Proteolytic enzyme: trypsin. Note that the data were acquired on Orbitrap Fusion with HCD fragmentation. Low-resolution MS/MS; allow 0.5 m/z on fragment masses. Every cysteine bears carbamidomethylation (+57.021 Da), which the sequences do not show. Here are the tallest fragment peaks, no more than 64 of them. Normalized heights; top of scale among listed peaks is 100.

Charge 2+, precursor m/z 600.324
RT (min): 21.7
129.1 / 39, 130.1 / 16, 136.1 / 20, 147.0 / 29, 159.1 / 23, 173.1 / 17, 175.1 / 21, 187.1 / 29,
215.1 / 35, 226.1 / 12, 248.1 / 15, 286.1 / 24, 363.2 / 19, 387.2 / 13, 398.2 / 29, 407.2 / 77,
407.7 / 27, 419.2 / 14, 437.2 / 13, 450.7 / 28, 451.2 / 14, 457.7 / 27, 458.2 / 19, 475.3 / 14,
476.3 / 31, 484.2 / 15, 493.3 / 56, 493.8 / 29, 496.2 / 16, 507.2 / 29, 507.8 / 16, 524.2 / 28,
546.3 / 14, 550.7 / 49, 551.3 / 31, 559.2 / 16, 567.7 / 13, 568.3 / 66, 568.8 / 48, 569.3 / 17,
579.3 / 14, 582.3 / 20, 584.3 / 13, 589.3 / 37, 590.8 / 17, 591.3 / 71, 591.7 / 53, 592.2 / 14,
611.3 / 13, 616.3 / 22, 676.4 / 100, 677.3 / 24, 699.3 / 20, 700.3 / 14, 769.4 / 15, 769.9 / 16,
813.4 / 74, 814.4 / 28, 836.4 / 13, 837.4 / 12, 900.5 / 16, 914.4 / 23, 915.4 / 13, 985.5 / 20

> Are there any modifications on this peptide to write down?
No modifications to list.

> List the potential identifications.
VDATHSIITSR
How sure: 0.99
Not ruled out: nothing close

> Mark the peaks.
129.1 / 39 n/a, 130.1 / 16 n/a, 136.1 / 20 n/a, 147.0 / 29 n/a, 159.1 / 23 n/a, 173.1 / 17 n/a, 175.1 / 21 y_1, 187.1 / 29 a_2,
215.1 / 35 b_2, 226.1 / 12 n/a, 248.1 / 15 n/a, 286.1 / 24 b_3, 363.2 / 19 y_3, 387.2 / 13 b_4, 398.2 / 29 n/a, 407.2 / 77 y_7^2,
407.7 / 27 n/a, 419.2 / 14 n/a, 437.2 / 13 n/a, 450.7 / 28 n/a, 451.2 / 14 n/a, 457.7 / 27 y_8^2, 458.2 / 19 n/a, 475.3 / 14 n/a,
476.3 / 31 y_4, 484.2 / 15 n/a, 493.3 / 56 y_9^2, 493.8 / 29 n/a, 496.2 / 16 a_5, 507.2 / 29 n/a, 507.8 / 16 n/a, 524.2 / 28 b_5,
546.3 / 14 n/a, 550.7 / 49 y_10^2, 551.3 / 31 n/a, 559.2 / 16 n/a, 567.7 / 13 n/a, 568.3 / 66 n/a, 568.8 / 48 n/a, 569.3 / 17 n/a,
579.3 / 14 n/a, 582.3 / 20 n/a, 584.3 / 13 n/a, 589.3 / 37 y_5, 590.8 / 17 n/a, 591.3 / 71 precursor-H2O^2, 591.7 / 53 n/a, 592.2 / 14 n/a,
611.3 / 13 b_6, 616.3 / 22 n/a, 676.4 / 100 y_6, 677.3 / 24 y_6+i, 699.3 / 20 n/a, 700.3 / 14 n/a, 769.4 / 15 n/a, 769.9 / 16 n/a,
813.4 / 74 y_7, 814.4 / 28 y_7+i, 836.4 / 13 n/a, 837.4 / 12 n/a, 900.5 / 16 n/a, 914.4 / 23 y_8, 915.4 / 13 y_8+i, 985.5 / 20 y_9